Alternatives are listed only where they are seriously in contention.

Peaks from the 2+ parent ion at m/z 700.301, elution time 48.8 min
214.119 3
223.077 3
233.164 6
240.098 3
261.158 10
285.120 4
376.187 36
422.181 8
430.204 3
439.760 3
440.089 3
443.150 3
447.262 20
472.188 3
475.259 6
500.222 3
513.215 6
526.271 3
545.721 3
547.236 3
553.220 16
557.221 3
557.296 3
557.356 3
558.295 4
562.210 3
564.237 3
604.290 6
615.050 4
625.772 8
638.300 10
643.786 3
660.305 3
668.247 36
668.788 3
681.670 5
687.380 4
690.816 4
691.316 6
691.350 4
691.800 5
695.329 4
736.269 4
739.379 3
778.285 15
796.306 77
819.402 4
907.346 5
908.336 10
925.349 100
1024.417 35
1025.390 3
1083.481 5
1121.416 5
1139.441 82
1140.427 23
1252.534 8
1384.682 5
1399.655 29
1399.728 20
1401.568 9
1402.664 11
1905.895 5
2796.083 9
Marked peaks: a2+ at 233.16 | b2+ at 261.16 | b3+ at 376.19 | y3+ at 422.18 | a4+ at 447.26 | b4+ at 475.26 | y4+ at 553.22 | b5+ at 604.29 | y5+ at 668.25 | y6-H2O+ at 778.29 | y6+ at 796.31 | y7-H2O+ at 907.35 | y7+ at 925.35 | y8+ at 1024.42 | y9+ at 1139.44 | y10+ at 1252.53
Best match: FLDVEQDMSC[+57.0215]R (confidence 0.99)
Formula: C57H90N16O21S2
Calculated monoisotopic mass: 1398.5908 Da
Cleavages seen: 8 of 10
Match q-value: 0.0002
Observed mass: 1398.587 Da
Residues the ladder does not order: S9-R11

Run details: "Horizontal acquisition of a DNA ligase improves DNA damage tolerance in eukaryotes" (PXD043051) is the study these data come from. The sample under study is from Adineta vaga. Recorded for this sample: material: whole animal soluble protein extract. Peptides were generated by digestion with trypsin. MS/MS acquired on timsTOF Pro.